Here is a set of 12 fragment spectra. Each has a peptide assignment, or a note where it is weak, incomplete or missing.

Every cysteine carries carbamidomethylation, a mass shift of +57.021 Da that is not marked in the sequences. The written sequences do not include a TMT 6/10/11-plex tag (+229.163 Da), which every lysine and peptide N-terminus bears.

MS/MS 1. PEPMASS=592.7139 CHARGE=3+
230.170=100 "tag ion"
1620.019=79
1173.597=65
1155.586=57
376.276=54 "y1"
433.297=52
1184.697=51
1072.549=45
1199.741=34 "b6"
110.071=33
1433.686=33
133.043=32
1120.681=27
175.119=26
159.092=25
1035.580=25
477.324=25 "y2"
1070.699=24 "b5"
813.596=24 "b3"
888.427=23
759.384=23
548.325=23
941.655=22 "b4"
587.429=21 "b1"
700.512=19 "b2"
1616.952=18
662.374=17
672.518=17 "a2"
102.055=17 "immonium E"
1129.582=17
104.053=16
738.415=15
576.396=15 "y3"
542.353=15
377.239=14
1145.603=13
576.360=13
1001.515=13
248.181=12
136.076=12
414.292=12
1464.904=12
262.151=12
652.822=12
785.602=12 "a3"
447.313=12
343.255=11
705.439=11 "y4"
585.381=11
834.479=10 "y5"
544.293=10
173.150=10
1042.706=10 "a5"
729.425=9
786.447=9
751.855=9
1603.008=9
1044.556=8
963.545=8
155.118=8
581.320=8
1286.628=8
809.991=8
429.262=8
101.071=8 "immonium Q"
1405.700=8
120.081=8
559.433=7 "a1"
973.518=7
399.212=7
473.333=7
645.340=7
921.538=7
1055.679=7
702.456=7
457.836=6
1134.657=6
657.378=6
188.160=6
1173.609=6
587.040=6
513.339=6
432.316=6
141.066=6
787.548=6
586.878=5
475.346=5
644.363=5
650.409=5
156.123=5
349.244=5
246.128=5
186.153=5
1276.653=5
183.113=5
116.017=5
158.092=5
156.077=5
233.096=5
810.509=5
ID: KLLQEEVTK via the M+1 peak [0.99]
Modified residues: only the fixed ones | Order taken from the database: none

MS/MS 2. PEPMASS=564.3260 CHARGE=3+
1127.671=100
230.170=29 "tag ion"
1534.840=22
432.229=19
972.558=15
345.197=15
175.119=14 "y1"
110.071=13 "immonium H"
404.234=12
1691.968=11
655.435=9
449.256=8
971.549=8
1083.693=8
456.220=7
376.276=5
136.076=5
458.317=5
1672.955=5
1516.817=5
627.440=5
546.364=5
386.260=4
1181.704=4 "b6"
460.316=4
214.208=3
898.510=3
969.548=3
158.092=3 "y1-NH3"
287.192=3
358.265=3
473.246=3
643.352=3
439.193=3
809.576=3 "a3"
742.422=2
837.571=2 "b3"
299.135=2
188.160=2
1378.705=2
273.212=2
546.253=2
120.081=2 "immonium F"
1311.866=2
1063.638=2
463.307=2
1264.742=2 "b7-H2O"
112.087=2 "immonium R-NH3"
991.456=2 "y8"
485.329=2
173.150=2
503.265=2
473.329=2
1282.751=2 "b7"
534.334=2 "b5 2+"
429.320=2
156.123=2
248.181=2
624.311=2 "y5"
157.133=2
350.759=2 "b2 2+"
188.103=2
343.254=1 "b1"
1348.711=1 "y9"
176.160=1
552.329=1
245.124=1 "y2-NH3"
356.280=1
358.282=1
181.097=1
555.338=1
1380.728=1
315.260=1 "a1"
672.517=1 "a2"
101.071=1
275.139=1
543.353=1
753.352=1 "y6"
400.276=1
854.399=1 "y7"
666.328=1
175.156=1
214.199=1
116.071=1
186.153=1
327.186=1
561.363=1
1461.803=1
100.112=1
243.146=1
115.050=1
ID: LKHTENTFSR [0.90]
Modified residues: only the fixed ones | Precursor error: -0.4 ppm | Order taken from the database: F8-S9

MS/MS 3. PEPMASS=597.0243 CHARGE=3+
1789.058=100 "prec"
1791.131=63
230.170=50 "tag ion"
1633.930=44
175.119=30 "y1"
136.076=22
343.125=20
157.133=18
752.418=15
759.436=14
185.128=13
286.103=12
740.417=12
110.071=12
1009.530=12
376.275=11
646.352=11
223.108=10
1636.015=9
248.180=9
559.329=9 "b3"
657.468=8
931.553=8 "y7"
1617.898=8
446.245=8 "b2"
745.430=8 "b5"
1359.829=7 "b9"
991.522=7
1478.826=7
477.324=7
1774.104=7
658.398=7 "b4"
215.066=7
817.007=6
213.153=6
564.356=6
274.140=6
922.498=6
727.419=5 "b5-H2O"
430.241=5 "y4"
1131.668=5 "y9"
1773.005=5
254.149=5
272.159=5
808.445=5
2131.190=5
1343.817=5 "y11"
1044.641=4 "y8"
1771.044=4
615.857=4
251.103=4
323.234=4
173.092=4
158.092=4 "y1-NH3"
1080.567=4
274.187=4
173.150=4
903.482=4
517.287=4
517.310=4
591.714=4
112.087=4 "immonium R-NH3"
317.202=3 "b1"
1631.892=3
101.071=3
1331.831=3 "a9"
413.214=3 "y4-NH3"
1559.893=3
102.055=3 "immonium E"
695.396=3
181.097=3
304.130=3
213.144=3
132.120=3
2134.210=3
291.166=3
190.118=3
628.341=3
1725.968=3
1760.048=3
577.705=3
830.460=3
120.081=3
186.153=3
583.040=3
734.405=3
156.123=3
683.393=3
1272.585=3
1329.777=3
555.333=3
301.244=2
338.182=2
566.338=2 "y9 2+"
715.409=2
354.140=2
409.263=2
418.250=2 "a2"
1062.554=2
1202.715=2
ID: SELVSIGSKPSAR [0.90]
Modified residues: only the fixed ones | Precursor error: -0.0 ppm | Order taken from the database: G7-K9, P10-A12

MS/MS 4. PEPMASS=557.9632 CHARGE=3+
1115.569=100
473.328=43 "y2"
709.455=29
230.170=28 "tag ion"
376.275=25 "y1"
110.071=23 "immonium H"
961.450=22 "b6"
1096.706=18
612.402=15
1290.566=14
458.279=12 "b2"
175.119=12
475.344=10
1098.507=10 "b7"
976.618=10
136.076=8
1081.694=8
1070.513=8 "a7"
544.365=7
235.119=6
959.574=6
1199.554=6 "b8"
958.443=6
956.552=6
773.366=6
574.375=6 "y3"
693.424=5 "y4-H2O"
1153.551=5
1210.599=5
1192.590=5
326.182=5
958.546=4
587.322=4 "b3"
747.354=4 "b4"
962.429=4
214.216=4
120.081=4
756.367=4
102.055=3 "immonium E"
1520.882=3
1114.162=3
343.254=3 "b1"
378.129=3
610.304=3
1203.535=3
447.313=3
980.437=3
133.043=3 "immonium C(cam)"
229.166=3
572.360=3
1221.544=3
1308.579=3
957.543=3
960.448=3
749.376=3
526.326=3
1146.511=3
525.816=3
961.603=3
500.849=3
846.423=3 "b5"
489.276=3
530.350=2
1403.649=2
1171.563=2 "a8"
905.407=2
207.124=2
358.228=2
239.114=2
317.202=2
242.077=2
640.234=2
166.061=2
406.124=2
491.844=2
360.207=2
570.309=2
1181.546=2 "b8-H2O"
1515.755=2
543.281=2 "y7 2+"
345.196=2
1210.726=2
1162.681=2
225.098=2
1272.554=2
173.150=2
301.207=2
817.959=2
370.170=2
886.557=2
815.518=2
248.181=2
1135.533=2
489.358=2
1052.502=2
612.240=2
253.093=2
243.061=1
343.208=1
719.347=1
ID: LN[Deamidated]ECVDHTPK [0.99]
Modified residues: deamidation on N2 | Precursor error: -1.5 ppm | Order taken from the database: none

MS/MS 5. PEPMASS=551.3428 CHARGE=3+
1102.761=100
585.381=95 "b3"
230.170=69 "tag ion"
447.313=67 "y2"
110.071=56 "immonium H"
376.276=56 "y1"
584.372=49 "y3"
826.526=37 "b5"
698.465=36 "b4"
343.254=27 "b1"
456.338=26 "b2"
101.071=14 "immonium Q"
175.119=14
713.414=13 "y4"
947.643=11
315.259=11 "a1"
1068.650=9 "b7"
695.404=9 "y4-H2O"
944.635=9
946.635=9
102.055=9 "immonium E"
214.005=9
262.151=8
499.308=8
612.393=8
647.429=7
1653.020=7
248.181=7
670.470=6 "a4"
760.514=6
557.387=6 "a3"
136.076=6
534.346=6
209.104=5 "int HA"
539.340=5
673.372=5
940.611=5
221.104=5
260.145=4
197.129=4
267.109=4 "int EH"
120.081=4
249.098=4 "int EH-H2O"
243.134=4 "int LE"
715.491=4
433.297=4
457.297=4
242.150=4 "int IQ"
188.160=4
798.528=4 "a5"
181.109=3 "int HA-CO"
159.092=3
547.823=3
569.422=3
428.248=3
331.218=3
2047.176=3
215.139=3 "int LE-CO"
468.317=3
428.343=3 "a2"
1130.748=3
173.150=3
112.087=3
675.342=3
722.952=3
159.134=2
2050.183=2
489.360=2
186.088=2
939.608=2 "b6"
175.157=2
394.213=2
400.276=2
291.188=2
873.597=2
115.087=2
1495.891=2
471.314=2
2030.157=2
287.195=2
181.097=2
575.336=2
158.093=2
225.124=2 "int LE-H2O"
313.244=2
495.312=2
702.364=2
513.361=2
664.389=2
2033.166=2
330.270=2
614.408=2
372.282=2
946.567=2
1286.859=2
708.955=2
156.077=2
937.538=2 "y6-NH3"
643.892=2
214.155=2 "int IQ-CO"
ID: LLEIQLEHAK [0.99]
Modified residues: only the fixed ones | Precursor error: -0.5 ppm | Order taken from the database: none

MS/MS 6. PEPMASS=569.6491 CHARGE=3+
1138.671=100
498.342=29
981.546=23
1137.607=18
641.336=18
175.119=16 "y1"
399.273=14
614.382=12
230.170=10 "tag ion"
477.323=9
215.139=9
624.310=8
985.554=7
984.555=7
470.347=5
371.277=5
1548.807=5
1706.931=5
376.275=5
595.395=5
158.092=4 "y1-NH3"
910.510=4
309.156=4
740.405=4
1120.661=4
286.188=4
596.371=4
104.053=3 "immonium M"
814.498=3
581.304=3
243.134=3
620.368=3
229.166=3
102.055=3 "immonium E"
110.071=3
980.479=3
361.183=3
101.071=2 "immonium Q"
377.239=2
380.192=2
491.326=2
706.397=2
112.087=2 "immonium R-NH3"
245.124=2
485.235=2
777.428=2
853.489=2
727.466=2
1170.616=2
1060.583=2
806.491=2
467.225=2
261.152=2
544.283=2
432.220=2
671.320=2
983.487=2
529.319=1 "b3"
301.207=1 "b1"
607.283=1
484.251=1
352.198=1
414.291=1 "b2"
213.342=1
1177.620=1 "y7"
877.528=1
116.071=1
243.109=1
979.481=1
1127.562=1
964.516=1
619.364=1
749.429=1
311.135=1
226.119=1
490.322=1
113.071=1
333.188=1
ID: ALDEMEKQQR via the M+1 peak [0.35] or anything else [0.65]

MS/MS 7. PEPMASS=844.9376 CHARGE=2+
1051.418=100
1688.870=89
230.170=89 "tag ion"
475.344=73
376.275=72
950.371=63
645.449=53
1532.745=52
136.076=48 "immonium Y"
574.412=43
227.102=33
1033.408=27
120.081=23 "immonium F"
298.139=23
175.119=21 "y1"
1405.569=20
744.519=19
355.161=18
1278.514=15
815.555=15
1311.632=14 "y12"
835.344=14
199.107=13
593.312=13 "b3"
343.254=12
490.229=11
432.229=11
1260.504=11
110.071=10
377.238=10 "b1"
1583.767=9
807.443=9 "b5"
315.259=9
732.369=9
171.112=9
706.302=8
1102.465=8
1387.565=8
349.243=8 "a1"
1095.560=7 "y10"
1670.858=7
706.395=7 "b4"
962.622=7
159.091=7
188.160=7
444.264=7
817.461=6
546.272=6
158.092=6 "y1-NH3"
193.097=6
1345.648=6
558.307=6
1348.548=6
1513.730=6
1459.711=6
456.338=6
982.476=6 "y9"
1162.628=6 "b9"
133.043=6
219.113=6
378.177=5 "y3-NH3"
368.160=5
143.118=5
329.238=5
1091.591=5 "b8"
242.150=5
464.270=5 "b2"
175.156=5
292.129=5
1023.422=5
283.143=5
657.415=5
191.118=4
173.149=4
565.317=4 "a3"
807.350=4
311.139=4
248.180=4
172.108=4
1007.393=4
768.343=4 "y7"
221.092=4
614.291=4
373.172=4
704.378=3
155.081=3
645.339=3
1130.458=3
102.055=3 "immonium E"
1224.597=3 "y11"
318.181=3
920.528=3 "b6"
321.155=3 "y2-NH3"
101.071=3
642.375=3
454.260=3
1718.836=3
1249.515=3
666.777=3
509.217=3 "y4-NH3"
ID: FSELTLGNAMGYR via the M+1 peak [0.95]
Modified residues: only the fixed ones | Order taken from the database: G7-N8, M10-Y12

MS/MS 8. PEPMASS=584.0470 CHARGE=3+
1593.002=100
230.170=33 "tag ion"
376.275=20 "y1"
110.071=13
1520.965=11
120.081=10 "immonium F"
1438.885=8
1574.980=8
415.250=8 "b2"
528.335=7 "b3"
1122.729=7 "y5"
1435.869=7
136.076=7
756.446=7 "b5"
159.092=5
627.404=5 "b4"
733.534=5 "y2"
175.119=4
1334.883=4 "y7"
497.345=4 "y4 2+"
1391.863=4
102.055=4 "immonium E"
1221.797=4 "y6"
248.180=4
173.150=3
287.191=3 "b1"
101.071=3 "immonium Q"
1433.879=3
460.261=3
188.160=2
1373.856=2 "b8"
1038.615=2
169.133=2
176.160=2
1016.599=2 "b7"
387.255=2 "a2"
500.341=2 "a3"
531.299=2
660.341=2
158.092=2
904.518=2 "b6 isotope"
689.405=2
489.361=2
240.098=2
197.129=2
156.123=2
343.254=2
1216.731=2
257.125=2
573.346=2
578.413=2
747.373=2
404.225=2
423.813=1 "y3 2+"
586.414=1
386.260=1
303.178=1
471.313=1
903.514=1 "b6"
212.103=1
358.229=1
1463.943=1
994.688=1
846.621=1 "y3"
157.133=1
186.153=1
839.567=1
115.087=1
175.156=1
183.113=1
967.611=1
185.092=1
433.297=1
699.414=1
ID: GQLVEFLKK via the M+1 peak [0.99]
Modified residues: only the fixed ones | Order taken from the database: none

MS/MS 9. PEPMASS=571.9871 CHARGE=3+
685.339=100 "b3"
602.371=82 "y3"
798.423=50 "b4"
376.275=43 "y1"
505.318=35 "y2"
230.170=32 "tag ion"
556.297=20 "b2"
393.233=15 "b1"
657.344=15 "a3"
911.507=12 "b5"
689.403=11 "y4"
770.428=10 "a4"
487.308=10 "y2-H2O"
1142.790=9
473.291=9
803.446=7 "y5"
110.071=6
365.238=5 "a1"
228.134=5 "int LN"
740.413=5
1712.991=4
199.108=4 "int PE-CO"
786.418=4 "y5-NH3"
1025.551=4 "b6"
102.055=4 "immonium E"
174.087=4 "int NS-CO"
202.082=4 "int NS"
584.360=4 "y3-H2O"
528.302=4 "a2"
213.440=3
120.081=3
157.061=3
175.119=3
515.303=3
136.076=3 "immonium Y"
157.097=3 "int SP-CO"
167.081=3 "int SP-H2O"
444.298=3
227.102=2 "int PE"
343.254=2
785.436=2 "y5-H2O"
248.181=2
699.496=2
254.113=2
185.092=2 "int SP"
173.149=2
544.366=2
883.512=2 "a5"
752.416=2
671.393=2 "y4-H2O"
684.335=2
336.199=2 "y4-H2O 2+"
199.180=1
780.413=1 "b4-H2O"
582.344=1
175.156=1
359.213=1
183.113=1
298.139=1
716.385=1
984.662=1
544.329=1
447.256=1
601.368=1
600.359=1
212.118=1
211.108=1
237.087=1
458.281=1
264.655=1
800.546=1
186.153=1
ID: YYEILNSPEK [0.99]
Modified residues: only the fixed ones | Precursor error: +0.2 ppm | Order taken from the database: none

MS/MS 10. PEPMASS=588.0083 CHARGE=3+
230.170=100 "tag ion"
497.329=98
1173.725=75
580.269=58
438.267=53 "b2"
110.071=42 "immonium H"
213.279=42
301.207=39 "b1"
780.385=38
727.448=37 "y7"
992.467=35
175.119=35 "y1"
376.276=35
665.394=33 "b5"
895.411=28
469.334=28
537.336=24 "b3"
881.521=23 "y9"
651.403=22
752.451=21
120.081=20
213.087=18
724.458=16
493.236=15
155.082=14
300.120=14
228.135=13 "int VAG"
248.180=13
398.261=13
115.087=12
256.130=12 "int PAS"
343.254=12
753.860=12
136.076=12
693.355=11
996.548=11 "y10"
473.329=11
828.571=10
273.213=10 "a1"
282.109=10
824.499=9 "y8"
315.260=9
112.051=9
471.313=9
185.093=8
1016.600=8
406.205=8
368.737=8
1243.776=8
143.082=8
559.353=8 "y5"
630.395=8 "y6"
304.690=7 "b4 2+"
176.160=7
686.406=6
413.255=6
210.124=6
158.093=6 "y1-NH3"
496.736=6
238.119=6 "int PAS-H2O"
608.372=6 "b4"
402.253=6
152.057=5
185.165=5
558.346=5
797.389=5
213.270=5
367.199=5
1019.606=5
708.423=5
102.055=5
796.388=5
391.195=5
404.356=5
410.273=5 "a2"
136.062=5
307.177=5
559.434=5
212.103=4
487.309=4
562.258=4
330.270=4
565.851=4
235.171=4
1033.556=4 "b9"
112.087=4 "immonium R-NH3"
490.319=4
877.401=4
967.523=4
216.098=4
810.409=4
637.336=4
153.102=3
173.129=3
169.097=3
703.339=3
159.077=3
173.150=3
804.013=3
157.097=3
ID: AHVAGVDGPPASVVVR via the M+2 peak [0.99]
Modified residues: only the fixed ones | Order taken from the database: S12-V15

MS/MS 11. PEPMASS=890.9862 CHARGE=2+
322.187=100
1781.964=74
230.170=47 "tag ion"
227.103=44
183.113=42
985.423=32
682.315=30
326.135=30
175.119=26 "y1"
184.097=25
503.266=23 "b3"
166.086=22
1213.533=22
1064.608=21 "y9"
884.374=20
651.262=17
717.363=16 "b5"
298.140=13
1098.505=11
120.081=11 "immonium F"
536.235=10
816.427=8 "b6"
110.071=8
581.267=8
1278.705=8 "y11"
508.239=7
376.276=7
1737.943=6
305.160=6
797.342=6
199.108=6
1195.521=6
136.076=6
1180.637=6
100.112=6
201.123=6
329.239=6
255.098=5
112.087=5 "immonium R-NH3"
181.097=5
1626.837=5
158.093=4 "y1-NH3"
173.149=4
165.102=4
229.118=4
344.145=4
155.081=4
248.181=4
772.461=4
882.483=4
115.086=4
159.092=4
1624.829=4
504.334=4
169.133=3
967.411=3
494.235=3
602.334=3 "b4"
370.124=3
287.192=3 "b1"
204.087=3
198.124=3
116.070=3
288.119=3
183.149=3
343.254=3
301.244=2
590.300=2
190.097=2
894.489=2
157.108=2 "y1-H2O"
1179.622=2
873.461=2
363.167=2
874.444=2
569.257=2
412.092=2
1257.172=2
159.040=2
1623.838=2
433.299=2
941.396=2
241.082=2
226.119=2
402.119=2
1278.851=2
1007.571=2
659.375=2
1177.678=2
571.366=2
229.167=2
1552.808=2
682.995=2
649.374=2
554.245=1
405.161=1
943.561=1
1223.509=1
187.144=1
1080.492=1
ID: GTDVN[Deamidated]VFNTILTTR [0.55] or anything else [0.45]

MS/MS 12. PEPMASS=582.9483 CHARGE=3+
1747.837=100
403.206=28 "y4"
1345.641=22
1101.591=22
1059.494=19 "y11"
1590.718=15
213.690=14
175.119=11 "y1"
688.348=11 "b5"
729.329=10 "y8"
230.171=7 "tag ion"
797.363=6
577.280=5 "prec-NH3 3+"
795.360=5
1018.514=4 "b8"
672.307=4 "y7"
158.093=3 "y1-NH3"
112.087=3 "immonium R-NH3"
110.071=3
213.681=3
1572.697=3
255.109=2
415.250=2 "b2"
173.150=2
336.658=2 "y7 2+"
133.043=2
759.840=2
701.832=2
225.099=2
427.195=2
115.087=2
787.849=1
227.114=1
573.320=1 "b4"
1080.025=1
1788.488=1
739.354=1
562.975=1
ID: GQTGN[Deamidated]SSRGPGDGGNR [0.90]
Modified residues: deamidation on N5 | Precursor error: -0.8 ppm | Order taken from the database: G1-Q2, T3-G4, S6-R8, P10-D12, G13-N15

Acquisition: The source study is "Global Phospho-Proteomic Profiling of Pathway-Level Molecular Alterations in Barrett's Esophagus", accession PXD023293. Sample: Homo sapiens. The sample was digested using trypsin. The measurements were made on Q Exactive HF-X. Fragments with a clear isotope pattern were recalculated as singly charged ions.